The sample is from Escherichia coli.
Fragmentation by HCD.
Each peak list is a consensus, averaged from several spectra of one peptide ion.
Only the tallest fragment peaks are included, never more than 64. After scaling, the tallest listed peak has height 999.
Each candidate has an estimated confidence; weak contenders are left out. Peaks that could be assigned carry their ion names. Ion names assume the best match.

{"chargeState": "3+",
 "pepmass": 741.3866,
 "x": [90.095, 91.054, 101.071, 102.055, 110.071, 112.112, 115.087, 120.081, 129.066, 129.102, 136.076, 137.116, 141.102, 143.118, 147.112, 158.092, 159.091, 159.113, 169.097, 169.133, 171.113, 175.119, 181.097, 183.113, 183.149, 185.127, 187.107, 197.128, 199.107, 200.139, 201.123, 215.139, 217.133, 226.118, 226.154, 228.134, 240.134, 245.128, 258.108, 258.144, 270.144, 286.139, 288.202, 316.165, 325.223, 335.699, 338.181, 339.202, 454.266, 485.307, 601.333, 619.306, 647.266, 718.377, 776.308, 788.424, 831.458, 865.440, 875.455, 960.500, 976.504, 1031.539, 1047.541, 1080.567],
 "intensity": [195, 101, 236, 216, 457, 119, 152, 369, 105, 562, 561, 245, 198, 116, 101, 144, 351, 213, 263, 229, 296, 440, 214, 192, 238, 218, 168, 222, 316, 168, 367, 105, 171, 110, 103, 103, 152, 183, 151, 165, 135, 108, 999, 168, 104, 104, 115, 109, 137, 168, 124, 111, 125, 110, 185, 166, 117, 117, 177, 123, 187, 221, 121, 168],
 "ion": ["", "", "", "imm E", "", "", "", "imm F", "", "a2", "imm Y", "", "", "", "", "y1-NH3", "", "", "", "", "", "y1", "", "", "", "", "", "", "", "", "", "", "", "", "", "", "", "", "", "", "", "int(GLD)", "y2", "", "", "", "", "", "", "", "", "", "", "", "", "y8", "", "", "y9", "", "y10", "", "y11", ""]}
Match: VGK[Carbamyl]EFPLPTYATSGSAGLDLR
Estimated confidence: 0.45
Lower-ranked matches: [Carbamyl]-VGKEFPLPTYATSGSAGLDLR, probability 0.45
These differ only in where the modification sits.
Source protein: Deoxyuridine 5'-triphosphate nucleotidohydrolase (dut, P06968); Location: 14-34